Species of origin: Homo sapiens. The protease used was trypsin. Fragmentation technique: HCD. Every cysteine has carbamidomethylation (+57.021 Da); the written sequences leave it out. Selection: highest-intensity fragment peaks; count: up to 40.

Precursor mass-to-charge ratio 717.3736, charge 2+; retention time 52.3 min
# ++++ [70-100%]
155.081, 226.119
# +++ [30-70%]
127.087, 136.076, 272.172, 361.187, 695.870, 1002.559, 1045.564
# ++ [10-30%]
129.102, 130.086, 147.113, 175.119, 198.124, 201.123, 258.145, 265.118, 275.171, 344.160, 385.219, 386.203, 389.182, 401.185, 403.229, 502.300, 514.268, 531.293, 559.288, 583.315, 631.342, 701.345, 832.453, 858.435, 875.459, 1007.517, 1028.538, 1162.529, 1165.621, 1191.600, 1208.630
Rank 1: GPAYGLSR(cit)EVQQK
Confidence: 99%
Modifications: citrullination on R8
Elemental formula: C62H100N18O21
Error: +1.1 ppm
Share of listed intensity explained: 70%
From protein: Transgelin-2 (TAGLN2, P37802)
Species: Homo sapiens
Explained peaks: y1 (147.113) | y2 (275.171) | y3 (403.229) | y4 (502.300) | y5 (631.342) | y7 (875.459) | y9 (1045.564) | y10 (1208.630) | b2 (155.081) | b3 (226.119) | b4 (389.182) | b6 (559.288) | y1-H2O (129.102) | y1-NH3 (130.086) | y2-NH3 (258.145) | y3-H2O (385.219) | y3-NH3 (386.203) | y7-NH3 (858.435) | y9-NH3 (1028.538) | y10-NH3 (1191.600) | a2 (127.087) | a3 (198.124) | a4 (361.187) | a6 (531.293) | int LS (201.123) | Y immonium (136.076)